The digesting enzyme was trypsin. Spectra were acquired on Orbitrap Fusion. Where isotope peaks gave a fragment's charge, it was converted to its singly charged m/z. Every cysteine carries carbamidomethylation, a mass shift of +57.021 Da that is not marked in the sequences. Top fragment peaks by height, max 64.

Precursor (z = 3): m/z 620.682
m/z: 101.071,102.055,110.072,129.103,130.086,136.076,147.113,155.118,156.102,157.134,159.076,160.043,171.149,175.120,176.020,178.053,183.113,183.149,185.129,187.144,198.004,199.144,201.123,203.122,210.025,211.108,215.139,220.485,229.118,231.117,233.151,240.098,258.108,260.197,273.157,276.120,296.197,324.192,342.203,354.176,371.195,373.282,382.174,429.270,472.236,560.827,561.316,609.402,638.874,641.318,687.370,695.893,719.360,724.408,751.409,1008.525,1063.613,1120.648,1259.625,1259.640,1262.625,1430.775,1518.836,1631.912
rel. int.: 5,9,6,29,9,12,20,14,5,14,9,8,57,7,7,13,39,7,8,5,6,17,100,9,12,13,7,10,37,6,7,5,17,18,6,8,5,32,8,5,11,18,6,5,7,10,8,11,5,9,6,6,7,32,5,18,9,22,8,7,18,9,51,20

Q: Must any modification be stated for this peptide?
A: Negative.

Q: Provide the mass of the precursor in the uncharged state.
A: The calculation (m/z − 1.00728) × 3 returns 1859.024 Da.

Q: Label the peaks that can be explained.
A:
102.055 a1
110.072 immonium H
129.103 y1-H2O
130.086 y1-NH3
147.113 y1
157.134 int(LA-CO)
185.129 int(LA)
187.144 y3^2
201.123 a2
211.108 b2-H2O
229.118 b2
260.197 y2
324.192 b3-H2O
342.203 b3
373.282 y3
560.827 y10^2
609.402 y5
638.874 y12^2
641.318 b7
687.370 y13-NH3^2
695.893 y13^2
724.408 y14^2
751.409 y15-NH3^2
1008.525 b11
1063.613 y9
1120.648 y10
1430.775 y14-NH3
1518.836 y15
1631.912 y16

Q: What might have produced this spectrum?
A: EVLAGNGVGPNKDHVLLK - secure, 99%

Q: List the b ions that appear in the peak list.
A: b2, b3, b7 and b11.

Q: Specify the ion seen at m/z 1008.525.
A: The ion b11 accounts for m/z 1008.525: the first 11 residues (EVLAGNGVGPN), charge 1+.

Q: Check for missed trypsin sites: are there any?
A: Total missed: 1 (after K12).

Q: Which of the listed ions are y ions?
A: y1, y2, y3, y5, y9, y10, y12, y13, y14, y15 and y16.